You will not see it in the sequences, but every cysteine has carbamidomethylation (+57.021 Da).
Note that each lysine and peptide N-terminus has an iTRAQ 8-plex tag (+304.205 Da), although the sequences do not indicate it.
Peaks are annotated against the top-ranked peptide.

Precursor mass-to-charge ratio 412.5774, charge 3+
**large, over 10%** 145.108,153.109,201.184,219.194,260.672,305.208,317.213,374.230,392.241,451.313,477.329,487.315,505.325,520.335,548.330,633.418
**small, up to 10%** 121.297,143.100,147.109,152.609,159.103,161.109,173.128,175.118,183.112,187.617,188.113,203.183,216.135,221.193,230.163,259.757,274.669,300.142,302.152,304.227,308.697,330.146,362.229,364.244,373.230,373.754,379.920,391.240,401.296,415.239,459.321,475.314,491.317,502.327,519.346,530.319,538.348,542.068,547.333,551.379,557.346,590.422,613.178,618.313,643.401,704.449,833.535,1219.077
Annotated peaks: no assignments
Putative peptide: no confident match

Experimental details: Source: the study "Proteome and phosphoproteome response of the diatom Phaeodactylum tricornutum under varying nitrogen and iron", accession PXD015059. The sample was prepared from Phaeodactylum tricornutum. Sample details: material: cells; fraction: fraction 2. Instrument = LTQ Orbitrap Velos.